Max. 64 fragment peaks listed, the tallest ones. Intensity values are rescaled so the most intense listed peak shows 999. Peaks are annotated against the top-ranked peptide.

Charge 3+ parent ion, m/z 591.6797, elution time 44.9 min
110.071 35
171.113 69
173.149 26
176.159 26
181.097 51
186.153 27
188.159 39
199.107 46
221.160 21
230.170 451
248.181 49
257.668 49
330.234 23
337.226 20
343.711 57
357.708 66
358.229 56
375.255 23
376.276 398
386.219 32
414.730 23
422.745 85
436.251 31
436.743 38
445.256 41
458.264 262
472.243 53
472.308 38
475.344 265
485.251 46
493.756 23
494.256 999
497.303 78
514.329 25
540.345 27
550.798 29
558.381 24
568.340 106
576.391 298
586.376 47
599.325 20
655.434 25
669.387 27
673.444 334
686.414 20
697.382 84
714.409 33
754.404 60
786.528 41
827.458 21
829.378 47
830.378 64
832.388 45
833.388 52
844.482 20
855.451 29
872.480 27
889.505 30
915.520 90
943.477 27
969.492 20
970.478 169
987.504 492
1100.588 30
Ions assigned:
ion	m/z
y(1)	376.276
y(2)	475.344
y(3)	576.391
y(4)	673.444
y(4)++	337.226
y(5)	786.528
b(1)	358.229
b(2)	514.329
b(2)++	257.668
b(4)	714.409
b(4)++	357.708
b(5)++	386.219
b(6)	872.480
b(6)++	436.743
b(7)	987.504
b(7)++	494.256
b(8)	1100.588
b(8)++	550.798
b(9)++	599.325
y(3)-H2O	558.381
y(4)-H2O	655.434
b(2)-NH3	497.303
b(3)-NH3	568.340
b(4)-NH3	697.382
b(5)-NH3	754.404
b(6)-NH3	855.451
b(7)-H2O	969.492
b(7)-NH3	970.478
b(7)-H2O++	485.251
a(1)	330.234
a(4)	686.414
a(6)	844.482
PT-CO internal	171.113
PT-H2O internal	181.097
PT internal	199.107
intact tag	230.170
Likeliest peptide: [TMT6plex]-QRAEGTDIPTVK[TMT6plex] (99%)
Modifications: a TMT 6/10/11-plex tag on the N-terminus and a TMT 6/10/11-plex tag on K12
Chemical formula: C71[13C]8H135N19[15N]2O24
Error: -1.4 ppm
Share of listed intensity explained: 77%
Bonds covered: 10 of 11
Observed mass: 1772.017 Da
Order not fixed by the main ion series: A3-E4

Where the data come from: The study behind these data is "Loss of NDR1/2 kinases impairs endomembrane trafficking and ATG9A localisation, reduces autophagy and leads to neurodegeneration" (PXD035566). The sample originates from Mus musculus. The sample: strain: C57BL/6J background; material: hippocampus; time: postnatal day 20; extract: total proteome (phospho-enrichment flow-through), high-pH reversed-phase fraction; tmt mix: 5 control and 5 Ndr1/2 double knockout hippocampi; fraction: high-pH fraction 4. The protease here was trypsin. MS/MS on Orbitrap Eclipse, fragmentation by HCD.